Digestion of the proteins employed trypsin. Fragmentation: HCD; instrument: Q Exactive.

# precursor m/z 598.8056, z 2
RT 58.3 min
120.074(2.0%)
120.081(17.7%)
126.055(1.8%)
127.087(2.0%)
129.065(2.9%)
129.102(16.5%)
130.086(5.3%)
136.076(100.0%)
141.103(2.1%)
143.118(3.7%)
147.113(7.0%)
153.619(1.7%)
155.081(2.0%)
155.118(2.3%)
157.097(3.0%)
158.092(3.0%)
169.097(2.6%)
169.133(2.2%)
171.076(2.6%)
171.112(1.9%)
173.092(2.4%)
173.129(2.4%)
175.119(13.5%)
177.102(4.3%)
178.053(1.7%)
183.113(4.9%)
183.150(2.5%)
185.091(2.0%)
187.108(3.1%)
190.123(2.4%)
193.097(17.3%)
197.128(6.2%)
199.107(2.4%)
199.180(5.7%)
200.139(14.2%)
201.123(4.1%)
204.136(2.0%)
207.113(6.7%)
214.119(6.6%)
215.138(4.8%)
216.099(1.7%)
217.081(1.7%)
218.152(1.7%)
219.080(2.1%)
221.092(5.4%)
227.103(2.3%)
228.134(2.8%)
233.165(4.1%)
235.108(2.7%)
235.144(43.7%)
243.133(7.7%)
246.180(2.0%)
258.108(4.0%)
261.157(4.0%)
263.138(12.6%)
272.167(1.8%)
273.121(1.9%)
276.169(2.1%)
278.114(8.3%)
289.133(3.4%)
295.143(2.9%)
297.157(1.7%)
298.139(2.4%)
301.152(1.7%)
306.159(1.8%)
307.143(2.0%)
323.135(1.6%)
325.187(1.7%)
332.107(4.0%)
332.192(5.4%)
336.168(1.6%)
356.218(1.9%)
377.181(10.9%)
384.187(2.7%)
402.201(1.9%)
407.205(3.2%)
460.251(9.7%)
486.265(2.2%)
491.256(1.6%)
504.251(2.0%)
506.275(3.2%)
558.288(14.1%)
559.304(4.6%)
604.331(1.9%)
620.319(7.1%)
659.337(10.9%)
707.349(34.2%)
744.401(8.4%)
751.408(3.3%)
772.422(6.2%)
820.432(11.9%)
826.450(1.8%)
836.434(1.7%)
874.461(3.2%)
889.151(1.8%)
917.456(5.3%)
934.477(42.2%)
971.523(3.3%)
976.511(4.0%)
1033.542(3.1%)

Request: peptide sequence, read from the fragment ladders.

The uncharged mass of the precursor at m/z 598.8056 (2+) is 1195.597 Da.

y fragments, read from the C-terminus, starting with one water and one proton (19.018):
y1 175.119: +156.101 = R
y2 306.159: +131.040 = M
y3 407.205: +101.046 = T
y4 506.275: +99.070 = V
y5 620.319: +114.044 = N
y6 707.349: +87.030 = S
y7 820.432: +113.083 = L/I
y8 934.477: +114.045 = N
y9 1033.542: +99.065 = V
What is left from the last y ion to MH+: 163.06 = Y

b ions read from the N-terminal end; the starting point is a proton (1.007):
b2 263.138: +262.131 = tentatively V + Y, order unknown
b3 377.181: +114.043 = N

Peptide: YVNISNVTMR | calculated mass: 1195.602 Da. The mass differences alone cannot distinguish L from I.

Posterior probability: 0.99
Ions assigned:
136.076,Y immonium
158.092,y(1)-NH3
173.129,IS-CO internal
175.119,y(1)
183.113,IS-H2O internal
200.139,NI-CO internal
201.123,IS internal
214.119,VN internal
228.134,NI internal
235.144,a(2)
263.138,b(2)
289.133,y(2)-NH3
301.152,SNV internal
306.159,y(2)
377.181,b(3)
402.201,SNVT internal
407.205,y(3)
506.275,y(4)
620.319,y(5)
707.349,y(6)
820.432,y(7)
917.456,y(8)-NH3
934.477,y(8)
1033.542,y(9)